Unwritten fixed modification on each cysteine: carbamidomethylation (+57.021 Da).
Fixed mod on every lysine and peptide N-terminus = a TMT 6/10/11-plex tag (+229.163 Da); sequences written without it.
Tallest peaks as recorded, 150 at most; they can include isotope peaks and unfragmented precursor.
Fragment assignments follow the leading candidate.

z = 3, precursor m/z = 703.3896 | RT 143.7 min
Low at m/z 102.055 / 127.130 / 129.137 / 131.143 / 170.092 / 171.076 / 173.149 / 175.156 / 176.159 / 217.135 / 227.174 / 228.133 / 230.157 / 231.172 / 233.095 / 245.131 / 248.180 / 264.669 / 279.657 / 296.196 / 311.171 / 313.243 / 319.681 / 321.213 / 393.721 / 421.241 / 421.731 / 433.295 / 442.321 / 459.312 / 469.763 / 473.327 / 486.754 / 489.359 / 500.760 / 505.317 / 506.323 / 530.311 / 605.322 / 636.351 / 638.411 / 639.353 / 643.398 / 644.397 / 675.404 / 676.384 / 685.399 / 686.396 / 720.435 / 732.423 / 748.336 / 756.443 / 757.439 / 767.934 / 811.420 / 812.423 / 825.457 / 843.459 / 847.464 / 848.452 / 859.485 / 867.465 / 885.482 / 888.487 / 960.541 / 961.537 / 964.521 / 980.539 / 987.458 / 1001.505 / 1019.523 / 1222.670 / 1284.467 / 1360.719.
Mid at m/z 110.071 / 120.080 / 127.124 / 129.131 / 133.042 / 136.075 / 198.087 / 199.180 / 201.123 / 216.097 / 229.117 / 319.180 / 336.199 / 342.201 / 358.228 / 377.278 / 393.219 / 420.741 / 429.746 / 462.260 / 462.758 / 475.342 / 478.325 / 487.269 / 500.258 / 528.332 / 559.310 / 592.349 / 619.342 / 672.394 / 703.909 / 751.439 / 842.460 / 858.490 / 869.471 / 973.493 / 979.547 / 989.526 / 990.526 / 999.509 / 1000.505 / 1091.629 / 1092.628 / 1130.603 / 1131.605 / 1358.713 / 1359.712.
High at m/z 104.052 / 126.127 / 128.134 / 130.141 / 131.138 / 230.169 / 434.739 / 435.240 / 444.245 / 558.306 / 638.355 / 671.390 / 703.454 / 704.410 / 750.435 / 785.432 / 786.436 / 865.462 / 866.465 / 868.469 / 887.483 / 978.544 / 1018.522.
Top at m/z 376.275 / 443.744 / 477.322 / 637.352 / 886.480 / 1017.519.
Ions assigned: 376.275 (y1 +K), 477.322 (y2 +T), 637.352 (y3 +C), 319.180 (y3++), 750.435 (y4 +I), 865.462 (y5 +D), 978.544 (y6 +L), 1091.629 (y7 +I), 1222.670 (y8 +M), 358.228 (b1 +Q), 487.269 (b2 +E), 558.306 (b3 +A), 671.390 (b4 +L), 785.432 (b5 +N), 886.480 (b6 +T), 1017.519 (b7 +M), 1130.603 (b8 +I), 1358.713 (b10 +LD), 459.312 (y2-H2O), 230.157 (y2-H2O++), 619.342 (y3-H2O), 732.423 (y4-H2O), 960.541 (y6-H2O), 868.469 (b6-H2O), 999.509 (b7-H2O), 530.311 (a3), 643.398 (a4), 757.439 (a5), 858.490 (a6), 989.526 (a7), 198.087 (internal NT-H2O), 199.180 (internal IL-CO), 201.123 (internal LD-CO), 216.097 (internal NT), 217.135 (internal MI-CO), 227.174 (internal IL), 228.133 (internal LN), 229.117 (internal LD), 233.095 (internal TM), 245.131 (internal MI), 342.201 (internal ILD), 102.055 (E immonium), 104.052 (M immonium), 133.042 (C(cam) immonium), 230.169 (cleaved tag), 126.127 (tag reporter), 127.124 (tag reporter), 127.130 (tag reporter), 128.134 (tag reporter), 129.131 (tag reporter), 129.137 (tag reporter), 130.141 (tag reporter), 131.138 (tag reporter), 131.143 (tag reporter), 231.172 (cleaved tag iso1), 319.681 (y3++ iso1), 377.278 (y1 iso1), 478.325 (y2 iso1), 559.310 (b3 iso1), 638.355 (y3 iso1), 639.353 (y3 iso2), 644.397 (a4 iso1), 672.394 (b4 iso1), 751.439 (y4 iso1), 786.436 (b5 iso1), 866.465 (y5 iso1), 867.465 (y5 iso2), 869.471 (b6-H2O iso1), 887.483 (b6 iso1), 888.487 (b6 iso2), 979.547 (y6 iso1), 990.526 (a7 iso1), 1000.505 (b7-H2O iso1), 1001.505 (b7-H2O iso2), 1018.522 (b7 iso1), 1019.523 (b7 iso2), 1092.628 (y7 iso1), 1131.605 (b8 iso1), 1359.712 (b10 iso1), 1360.719 (b10 iso2)
Call: QEALNTMILDICTK
Probability correct: 99%
Modifications: only the fixed ones | Molecular formula: C85[13C]8H160N20[15N]2O28S2 | Mass error: +2.2 ppm | Explained intensity: 75% | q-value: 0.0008 | From protein: Complement C3 (C3, A0ABI8ASN1) | Protein positions: 1456-1469 | Organism: Felis catus | Measured neutral mass: 2107.147 Da

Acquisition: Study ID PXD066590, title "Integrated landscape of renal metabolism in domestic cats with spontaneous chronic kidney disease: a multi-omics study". Species: Felis catus. Sample details: material: kidney cortex. Digestion of the proteins employed trypsin. Mass spectrometer used: Orbitrap Fusion Lumos.